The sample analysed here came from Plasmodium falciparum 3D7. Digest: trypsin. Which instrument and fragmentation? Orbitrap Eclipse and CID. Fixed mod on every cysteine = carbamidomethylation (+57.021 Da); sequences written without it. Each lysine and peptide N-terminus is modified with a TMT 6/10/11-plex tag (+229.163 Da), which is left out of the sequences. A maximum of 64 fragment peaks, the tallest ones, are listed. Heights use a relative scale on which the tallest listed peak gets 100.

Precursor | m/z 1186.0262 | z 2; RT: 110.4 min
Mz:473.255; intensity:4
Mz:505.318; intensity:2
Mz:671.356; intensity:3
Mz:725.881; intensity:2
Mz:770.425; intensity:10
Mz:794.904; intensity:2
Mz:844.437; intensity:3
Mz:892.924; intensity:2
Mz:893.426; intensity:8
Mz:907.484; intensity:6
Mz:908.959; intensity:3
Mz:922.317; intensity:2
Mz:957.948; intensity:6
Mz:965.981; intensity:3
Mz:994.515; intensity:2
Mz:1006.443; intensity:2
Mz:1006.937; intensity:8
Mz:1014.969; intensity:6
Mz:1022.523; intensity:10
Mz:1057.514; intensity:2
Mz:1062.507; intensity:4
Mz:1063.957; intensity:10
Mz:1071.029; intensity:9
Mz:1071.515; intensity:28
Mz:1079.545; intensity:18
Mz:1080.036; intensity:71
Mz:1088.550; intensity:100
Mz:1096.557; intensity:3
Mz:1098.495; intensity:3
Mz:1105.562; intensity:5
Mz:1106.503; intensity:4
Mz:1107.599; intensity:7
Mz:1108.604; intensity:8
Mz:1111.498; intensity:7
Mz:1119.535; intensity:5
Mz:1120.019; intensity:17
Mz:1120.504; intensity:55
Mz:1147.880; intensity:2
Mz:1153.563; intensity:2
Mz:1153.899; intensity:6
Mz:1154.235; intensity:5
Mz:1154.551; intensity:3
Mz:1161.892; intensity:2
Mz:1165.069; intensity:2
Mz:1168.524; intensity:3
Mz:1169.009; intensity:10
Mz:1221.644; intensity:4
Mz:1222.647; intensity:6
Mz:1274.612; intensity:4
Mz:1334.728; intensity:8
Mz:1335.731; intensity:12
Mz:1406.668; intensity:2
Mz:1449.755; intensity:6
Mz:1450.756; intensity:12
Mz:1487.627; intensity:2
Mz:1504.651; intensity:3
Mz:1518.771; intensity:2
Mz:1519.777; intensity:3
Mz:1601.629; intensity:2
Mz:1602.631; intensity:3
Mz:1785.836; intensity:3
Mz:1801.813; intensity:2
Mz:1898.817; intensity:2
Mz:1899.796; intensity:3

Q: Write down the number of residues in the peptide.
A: It contains 18 residues.

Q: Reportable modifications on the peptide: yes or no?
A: Yes. Modification entry: phosphorylation on S12 and phosphorylation on S13.

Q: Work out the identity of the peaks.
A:
m/z 473.255: b2
m/z 671.356: b4
m/z 770.425: b5
m/z 892.924: b14-H3PO4++
m/z 907.484: b6
m/z 994.515: b7
m/z 1006.443: b15++
m/z 1107.599: b8
m/z 1108.604: b8 13C
m/z 1111.498: b17-NH3++
m/z 1221.644: b9
m/z 1222.647: b9 13C
m/z 1334.728: b10
m/z 1335.731: b10 13C
m/z 1449.755: b11
m/z 1518.771: b12-H3PO4
m/z 1601.629: y13
m/z 1602.631: y13 13C

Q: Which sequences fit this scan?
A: ENPTVHSLNIDS[Phospho]S[Phospho]VENLN
Match confidence: 99%

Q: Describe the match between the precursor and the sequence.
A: Theoretical m/z 1186.0245; mass error +1.4 ppm.